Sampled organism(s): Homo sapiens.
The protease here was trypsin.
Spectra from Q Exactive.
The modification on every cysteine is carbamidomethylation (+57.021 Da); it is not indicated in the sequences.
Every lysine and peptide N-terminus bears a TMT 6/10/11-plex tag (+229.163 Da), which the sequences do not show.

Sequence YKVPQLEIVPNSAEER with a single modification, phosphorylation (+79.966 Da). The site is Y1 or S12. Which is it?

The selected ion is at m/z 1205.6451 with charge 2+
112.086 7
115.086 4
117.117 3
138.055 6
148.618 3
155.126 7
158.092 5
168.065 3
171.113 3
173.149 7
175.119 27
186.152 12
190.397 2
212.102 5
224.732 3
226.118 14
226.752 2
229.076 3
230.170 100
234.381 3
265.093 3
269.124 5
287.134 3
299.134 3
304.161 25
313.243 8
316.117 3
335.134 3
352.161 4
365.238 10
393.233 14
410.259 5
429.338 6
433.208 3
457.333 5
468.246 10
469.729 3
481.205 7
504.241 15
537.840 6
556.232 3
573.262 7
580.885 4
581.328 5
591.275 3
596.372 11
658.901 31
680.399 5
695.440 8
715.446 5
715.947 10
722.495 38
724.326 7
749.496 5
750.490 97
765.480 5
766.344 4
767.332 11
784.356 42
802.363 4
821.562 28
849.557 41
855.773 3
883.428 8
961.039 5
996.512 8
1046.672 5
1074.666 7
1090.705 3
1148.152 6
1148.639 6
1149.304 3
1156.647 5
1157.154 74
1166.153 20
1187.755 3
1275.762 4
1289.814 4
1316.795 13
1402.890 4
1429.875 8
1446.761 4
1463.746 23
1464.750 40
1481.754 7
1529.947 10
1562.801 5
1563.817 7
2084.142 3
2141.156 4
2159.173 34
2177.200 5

Judged by b1 at 393.233, b2 at 750.490 and b3 at 849.557, the fit is to S12 and not to Y1. So it is S12: YKVPQLEIVPNS[Phospho]AEER.

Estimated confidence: high
Ion assignments:
112.086 → imm(R-17)
158.092 → y1-17
175.119 → y1
212.102 → internal-PN
226.118 → internal-PQ
230.170 → cleaved tag
287.134 → y2-17
304.161 → y2
365.238 → a1
393.233 → b1
429.338 → internal-KV-28
433.208 → y3
457.333 → internal-KV
468.246 → internal-PQLE
504.241 → y4
573.262 → y5-98
581.328 → internal-PQLEI
680.399 → internal-PQLEIV
715.446 → b8^2
722.495 → a2
724.326 → y12-17^2
750.490 → b2
784.356 → y7-98
821.562 → a3
849.557 → b3
883.428 → y8-98
996.512 → y9-98
1046.672 → a5
1074.666 → b5
1156.647 → precursor-98^2
1187.755 → b6
1316.795 → b7
1429.875 → b8
1463.746 → y13-98
1464.750 → y13-98+i
1562.801 → y14-98
1563.817 → y14-98+i